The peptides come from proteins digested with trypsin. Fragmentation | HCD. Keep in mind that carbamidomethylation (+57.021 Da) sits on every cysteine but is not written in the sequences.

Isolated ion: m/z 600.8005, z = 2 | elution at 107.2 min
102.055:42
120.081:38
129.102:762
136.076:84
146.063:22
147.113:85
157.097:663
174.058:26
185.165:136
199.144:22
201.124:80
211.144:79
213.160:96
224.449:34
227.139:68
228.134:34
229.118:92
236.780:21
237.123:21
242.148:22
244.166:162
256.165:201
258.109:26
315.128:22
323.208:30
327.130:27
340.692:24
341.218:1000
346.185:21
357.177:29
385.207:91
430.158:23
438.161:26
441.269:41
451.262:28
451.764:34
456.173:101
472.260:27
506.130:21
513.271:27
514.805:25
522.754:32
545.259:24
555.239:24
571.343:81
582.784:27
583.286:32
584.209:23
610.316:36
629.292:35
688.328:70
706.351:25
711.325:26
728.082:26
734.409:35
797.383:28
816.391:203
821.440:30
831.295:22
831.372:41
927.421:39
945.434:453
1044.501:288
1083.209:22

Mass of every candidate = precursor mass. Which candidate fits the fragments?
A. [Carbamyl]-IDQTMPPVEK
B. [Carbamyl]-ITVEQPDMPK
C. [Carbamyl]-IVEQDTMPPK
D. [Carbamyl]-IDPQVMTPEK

C
Ion types: b and y; matched: 4 for A, 5 for B, 13 for C and 4 for D.

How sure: near certain
Fragment ions:
immonium E: 102.055
a1: 129.102
y1: 147.113
b1: 157.097
int VE-CO: 201.124
y2-NH3: 227.139
int VE: 229.118
y2: 244.166
b2: 256.165
int EQ: 258.109
y3-H2O: 323.208
y3: 341.218
int VEQ: 357.177
b3: 385.207
y4: 472.260
b4: 513.271
y9^2+: 522.754
y6: 688.328
b6-H2O: 711.325
y7: 816.391
y8-H2O: 927.421
y8: 945.434
y9: 1044.501